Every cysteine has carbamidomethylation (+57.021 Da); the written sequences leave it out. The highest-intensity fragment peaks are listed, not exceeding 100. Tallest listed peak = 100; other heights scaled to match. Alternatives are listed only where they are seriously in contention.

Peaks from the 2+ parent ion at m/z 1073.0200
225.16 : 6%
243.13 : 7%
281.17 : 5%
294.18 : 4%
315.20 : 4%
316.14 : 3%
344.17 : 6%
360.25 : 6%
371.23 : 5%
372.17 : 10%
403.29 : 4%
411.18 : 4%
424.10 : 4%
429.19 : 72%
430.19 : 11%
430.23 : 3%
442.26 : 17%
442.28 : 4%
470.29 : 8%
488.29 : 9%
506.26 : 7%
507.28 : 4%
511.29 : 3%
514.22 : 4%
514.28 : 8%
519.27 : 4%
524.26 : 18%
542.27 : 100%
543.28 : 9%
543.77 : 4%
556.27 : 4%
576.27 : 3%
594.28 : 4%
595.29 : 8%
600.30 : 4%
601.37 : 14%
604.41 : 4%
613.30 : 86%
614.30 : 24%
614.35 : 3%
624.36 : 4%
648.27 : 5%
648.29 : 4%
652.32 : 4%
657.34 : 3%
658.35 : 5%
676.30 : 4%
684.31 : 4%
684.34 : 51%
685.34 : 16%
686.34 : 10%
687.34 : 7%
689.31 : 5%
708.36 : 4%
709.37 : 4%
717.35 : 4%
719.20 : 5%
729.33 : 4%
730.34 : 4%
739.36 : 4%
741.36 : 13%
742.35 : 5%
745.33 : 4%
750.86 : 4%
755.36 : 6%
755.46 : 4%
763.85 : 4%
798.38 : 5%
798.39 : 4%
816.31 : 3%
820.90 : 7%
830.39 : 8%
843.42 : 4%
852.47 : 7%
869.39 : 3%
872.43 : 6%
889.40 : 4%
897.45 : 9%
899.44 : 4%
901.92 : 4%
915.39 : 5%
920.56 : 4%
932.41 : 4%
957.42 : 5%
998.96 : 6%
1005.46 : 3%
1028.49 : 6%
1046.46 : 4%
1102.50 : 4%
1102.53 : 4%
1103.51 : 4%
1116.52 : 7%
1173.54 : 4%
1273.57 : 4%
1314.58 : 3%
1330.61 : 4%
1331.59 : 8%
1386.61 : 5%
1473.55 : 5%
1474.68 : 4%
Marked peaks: y3 +EVL 360.25, y4 +Q 488.29, y5 +L 601.37, b2 +[+42.0106]-AE 243.13, b3 +E 372.17, b4 +G 429.19, b5 +I 542.27, b6 +A 613.30, b7 +A 684.34, b8 +G 741.36, b9 +G 798.38, b10 +V 897.45, y4-H2O 470.29, y7-H2O 755.46, b2-H2O 225.16, b4-H2O 411.18, b5-H2O 524.26, b6-H2O 595.29, a3 344.17, a5 514.28, b4+i 430.19, b5+i 543.28, b6+i 614.30, b7+i 685.34, b8+i 742.35
Ranking:
#1 [+42.0106]-AEEGIAAGGVM[+15.9949]DVNTALQEVL (almost certain, 99%)
PTMs: acetylation on the N-terminus and oxidation on M11 | Monoisotopic mass: 2144.0307 Da | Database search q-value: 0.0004 | From protein: Small ribosomal subunit protein eS12 (RPS12, P25398) | Protein's organism: Homo sapiens | Observed mass: 2144.025 Da

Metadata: Sample species: Homo sapiens. Retina homogenised, reduced/alkylated, in-solution digestion with trypsin, chymotrypsin or LysC+AspN; Evosep One C18 (30 samples/day), timsTOF Pro 2, positive mode dda-PASEF. Cleaved with chymotrypsin. Which instrument? timsTOF Pro 2. The fragment scans are low resolution (about ±0.5 m/z).